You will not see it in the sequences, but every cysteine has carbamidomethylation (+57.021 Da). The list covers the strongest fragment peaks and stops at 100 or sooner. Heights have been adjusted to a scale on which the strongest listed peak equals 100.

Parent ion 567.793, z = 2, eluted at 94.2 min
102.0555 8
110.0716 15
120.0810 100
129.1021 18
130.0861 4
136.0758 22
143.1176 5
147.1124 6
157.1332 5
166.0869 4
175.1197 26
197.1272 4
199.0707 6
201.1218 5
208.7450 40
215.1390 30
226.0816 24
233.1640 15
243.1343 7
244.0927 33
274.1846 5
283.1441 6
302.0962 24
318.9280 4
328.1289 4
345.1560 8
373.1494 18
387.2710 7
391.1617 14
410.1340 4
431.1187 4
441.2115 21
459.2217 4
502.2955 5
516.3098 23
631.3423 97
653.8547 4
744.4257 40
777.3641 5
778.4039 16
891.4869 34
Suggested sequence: ENFIN[Deamidated]ELVR (almost certain, 99%)
Chemical formula: C50H79N13O17
Monoisotopic mass: 1133.5717 Da
Backbone bonds with an ion: 7 of 8
Order not shown by the fragments: E1-N2
Identified fragments: {"175.1197": "y1", "274.1846": "y2", "387.2710": "y3", "516.3098": "y4", "631.3423": "y5", "744.4257": "y6", "891.4869": "y7", "244.0927": "b2", "391.1617": "b3", "226.0816": "b2-H2O", "373.1494": "b3-H2O", "102.0555": "a1", "215.1390": "EL-CO internal", "243.1343": "EL internal", "120.0810": "imm(F)"}

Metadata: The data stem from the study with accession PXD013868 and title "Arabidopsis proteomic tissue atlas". Sample from Arabidopsis thaliana. The digesting enzyme was trypsin. The spectra come from Q Exactive HF, and fragmentation was by HCD.